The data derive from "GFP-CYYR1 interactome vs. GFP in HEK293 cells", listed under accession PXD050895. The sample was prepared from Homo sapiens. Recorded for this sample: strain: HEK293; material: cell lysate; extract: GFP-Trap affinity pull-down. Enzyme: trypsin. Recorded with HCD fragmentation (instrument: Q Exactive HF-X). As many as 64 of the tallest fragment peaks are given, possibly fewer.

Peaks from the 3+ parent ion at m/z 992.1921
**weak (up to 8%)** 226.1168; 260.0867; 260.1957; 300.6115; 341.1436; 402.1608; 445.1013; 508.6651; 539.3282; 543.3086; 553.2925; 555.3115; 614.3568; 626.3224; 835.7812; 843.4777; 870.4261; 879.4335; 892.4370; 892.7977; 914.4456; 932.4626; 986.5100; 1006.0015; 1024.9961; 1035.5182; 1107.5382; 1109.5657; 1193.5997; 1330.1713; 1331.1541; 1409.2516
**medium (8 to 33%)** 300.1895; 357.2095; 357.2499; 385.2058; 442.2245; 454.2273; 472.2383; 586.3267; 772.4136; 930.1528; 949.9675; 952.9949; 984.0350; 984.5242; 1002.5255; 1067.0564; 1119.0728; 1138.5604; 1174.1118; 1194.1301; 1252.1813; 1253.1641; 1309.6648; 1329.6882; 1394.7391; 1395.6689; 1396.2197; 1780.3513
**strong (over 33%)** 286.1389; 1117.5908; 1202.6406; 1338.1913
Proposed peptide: SVLGDVGITEVFSDRADLSGITKEQPLK (prob. 0.99)
PTMs: none
Molecular formula: C130H216N34O45
Precursor mass error: -3.8 ppm
Intensity explained: 61%
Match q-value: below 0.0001
Protein: Alpha-1-antiproteinase (SERPINA1, P34955)
Position in protein: 323-350
Assigned peaks: y(22)²⁺ 1202.6406; y(20)²⁺ 1117.5908; y(25)²⁺ 1338.1913; int LGD 286.1389; y(26)²⁺ 1394.7391; y(23)²⁺ 1252.1813; y(17)²⁺ 952.9949; y(26)³⁺ 930.1528; b(5) 472.2383; y(21)²⁺ 1174.1118; b(3) 300.1895; b(25)²⁺ 1309.6648; b(5)-H2O 454.2273; y(19)²⁺ 1067.0564; y(18)²⁺ 1002.5255; b(4) 357.2095; y(3) 357.2499; int VLGD 385.2058; y(22)-NH3²⁺ 1194.1301; y(25)-NH3²⁺ 1329.6882; b(6)-H2O 553.2925; int QP 226.1168; y(5) 614.3568; y(2) 260.1957; y(7) 843.4777; prec-NH3³⁺ 986.5100